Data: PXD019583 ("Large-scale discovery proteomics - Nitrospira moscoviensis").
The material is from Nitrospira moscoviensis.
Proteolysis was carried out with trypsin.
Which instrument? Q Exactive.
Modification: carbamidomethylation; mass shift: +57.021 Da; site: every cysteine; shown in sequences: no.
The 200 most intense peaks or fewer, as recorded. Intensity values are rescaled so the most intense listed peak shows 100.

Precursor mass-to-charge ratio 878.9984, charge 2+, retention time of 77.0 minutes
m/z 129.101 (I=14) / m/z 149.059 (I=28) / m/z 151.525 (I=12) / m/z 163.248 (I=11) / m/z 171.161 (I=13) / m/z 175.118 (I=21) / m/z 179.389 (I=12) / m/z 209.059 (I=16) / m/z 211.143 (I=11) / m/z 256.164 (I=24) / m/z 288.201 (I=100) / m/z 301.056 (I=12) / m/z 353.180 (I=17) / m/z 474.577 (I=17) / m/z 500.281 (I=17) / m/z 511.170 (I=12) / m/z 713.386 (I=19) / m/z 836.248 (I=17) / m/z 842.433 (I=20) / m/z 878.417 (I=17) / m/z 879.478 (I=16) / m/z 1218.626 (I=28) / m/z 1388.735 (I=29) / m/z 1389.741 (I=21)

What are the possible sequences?
VGVLGLTFKENVPDLR
Confidence: 0.99

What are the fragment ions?
  129.101 a2
  175.118 y1
  256.164 b3
  288.201 y2
  500.281 y4
  713.386 y6
  842.433 y7
  1218.626 y10
  1388.735 y12
  1389.741 y12 isotope

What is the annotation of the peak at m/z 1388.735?
Ion: y12. m/z: 1388.735. Corresponds to the last 12 residues (GLTFKENVPDLR), charge 1+.

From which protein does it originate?
UDP-glucose/GDP-mannose dehydrogenase family protein (NITMOv2_3370, A0A0K2GGL3), residues 316 to 331.